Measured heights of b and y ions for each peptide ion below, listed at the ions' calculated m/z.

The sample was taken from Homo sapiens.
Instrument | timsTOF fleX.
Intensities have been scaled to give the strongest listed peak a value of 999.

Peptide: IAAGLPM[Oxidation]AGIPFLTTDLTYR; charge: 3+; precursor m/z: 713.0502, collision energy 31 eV
#1 552.314;541 = y4
#2 667.341;445 = y5
#3 741.396;746 = b8
#4 768.389;987 = y6
#5 798.418;999 = b9
#6 856.440;759 = y15(2+)
#7 869.436;530 = y7
#8 911.502;770 = b10
#9 982.520;397 = y8

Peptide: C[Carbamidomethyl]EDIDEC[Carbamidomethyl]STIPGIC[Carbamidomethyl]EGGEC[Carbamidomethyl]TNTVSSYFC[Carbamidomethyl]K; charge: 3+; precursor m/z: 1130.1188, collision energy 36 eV
#1 307.143;86 = y2
#2 454.212;98 = y3
#3 518.192;170 = b4
#4 617.275;142 = y4
#5 633.218;60 = b5
#6 704.307;96 = y5
#7 748.313;127 = y12(2+)
#8 762.261;60 = b6
#9 791.339;144 = y6
#10 805.335;130 = y14(2+)
#11 869.856;142 = y15(2+)
#12 922.292;135 = b7
#13 949.871;135 = y16(2+)
#14 1006.413;233 = y17(2+)
#15 1083.450;999 = y19(2+)
#16 1105.498;48 = y9
#17 1110.371;48 = b9
#18 1139.993;82 = y20(2+)
#19 1190.516;166 = y21(2+)
#20 1206.546;139 = y10
#21 1223.455;451 = b10
#22 1234.032;137 = y22(2+)
#23 1366.577;120 = y11
#24 1490.614;46 = b13
#25 1492.625;106 = y26(2+)
#26 1552.641;67 = y13
#27 1650.644;24 = b14

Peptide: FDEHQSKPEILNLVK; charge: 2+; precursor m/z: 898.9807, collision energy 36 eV
#1 473.308;534 = y4
#2 529.204;651 = b4
#3 872.390;325 = b7
#4 925.572;267 = y8
#5 1053.667;999 = y9

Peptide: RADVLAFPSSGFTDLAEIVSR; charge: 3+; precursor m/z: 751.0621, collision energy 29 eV
#1 262.151;492 = y2
#2 361.219;414 = y3
#3 387.219;367 = b7(2+)
#4 435.745;835 = b8(2+)
#5 474.303;539 = y4
#6 479.261;414 = b9(2+)
#7 502.275;601 = y9(2+)
#8 522.777;453 = b10(2+)
#9 555.325;343 = b5
#10 603.346;562 = y5
#11 624.822;991 = b12(2+)
#12 626.362;593 = b6
#13 647.836;562 = y12(2+)
#14 674.383;757 = y6
#15 675.346;250 = b13(2+)
#16 732.859;375 = b14(2+)
#17 739.878;663 = y14(2+)
#18 773.430;999 = b7
#19 787.467;343 = y7
#20 789.402;328 = b15(2+)
#21 813.412;695 = y15(2+)
#22 824.920;601 = b16(2+)
#23 889.441;702 = b17(2+)
#24 902.494;351 = y8
#25 945.983;687 = b18(2+)
#26 957.515;234 = b9
#27 995.518;328 = b19(2+)
#28 1003.542;351 = y9
#29 1039.034;507 = b20(2+)
#30 1044.547;492 = b10
#31 1101.569;234 = b11
#32 1150.610;195 = y10
#33 1207.632;515 = y11
#34 1248.637;94 = b12
#35 1381.696;78 = y13
#36 1478.749;367 = y14

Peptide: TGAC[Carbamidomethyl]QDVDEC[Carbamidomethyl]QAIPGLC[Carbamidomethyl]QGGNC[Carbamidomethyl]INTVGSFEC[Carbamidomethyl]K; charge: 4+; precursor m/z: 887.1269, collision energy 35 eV
#1 307.143;271 = y2
#2 390.144;466 = b4
#3 436.186;491 = y3
#4 518.203;999 = b5
#5 583.254;711 = y4
#6 633.230;474 = b6
#7 670.286;195 = y5
#8 727.308;567 = y6
#9 732.298;542 = b7
#10 826.376;593 = y7
#11 847.325;305 = b8
#12 927.424;423 = y8
#13 976.368;271 = b9
#14 1000.935;779 = y18(2+)
#15 1041.467;440 = y9
#16 1049.461;694 = y19(2+)
#17 1106.003;728 = y20(2+)
#18 1141.522;279 = y21(2+)
#19 1335.494;711 = b12
#20 1448.578;550 = b13
#21 1542.667;271 = y14

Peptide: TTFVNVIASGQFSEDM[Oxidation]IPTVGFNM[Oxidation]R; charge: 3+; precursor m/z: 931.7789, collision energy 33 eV
#1 436.197;613 = y3
#2 469.232;900 = y8(2+)
#3 563.282;455 = b5
#4 583.266;366 = y4
#5 640.287;198 = y5
#6 656.805;999 = y11(2+)
#7 662.351;465 = b6
#8 721.326;514 = y12(2+)
#9 739.356;297 = y6
#10 775.435;99 = b7
#11 846.472;544 = b8
#12 937.456;663 = y8
#13 1066.493;475 = y19(2+)
#14 1173.049;583 = y21(2+)